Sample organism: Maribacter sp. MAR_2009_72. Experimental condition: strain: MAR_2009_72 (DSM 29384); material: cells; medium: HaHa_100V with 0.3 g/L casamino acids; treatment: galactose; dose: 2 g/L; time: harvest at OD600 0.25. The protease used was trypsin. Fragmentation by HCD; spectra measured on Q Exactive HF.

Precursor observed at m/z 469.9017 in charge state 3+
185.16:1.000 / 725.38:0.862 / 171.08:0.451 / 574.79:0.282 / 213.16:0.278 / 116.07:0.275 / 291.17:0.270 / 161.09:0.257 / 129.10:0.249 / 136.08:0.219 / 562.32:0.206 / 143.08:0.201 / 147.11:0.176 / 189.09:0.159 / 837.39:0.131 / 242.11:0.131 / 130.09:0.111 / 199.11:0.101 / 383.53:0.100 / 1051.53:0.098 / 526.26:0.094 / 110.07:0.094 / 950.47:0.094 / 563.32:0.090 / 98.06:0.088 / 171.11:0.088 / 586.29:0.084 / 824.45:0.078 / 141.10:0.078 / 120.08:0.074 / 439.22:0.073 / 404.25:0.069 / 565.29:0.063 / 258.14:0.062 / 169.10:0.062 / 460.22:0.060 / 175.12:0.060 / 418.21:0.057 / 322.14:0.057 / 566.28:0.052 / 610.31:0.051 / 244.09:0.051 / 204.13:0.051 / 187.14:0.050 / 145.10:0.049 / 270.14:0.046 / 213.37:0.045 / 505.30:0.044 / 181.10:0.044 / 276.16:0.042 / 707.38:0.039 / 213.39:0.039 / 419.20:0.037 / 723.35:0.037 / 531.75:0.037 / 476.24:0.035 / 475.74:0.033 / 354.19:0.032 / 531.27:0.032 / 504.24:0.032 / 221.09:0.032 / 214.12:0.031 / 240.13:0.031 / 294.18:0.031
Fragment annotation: 171.08 [b2-H2O]; 574.79 [y9^2]; 161.09 [a2]; 129.10 [y1-H2O]; 136.08 [imm(Y)]; 147.11 [y1]; 189.09 [b2]; 837.39 [y6]; 242.11 [b3-H2O]; 130.09 [y1-NH3]; 383.53 [y9^3]; 1051.53 [y8]; 526.26 [y8^2]; 110.07 [imm(H)]; 950.47 [y7]; 586.29 [y4]; 120.08 [imm(F)]; 439.22 [y3]; 258.14 [y2-H2O]; 566.28 [y9-NH3^2]; 610.31 [y10^2]; 270.14 [int. TAP]; 276.16 [y2]; 419.20 [y6^2]; 723.35 [y5]; 476.24 [b9-H2O^2]; 475.74 [y7^2]
Peptide: STAPTINHFYEK (high, 99%)
PTMs: none; Theoretical neutral mass: 1406.6830 Da; Mass error: +0.2 ppm; Bond coverage: 10 of 11; Observed mass: 1406.683 Da; Order not shown by the fragments: S1-T2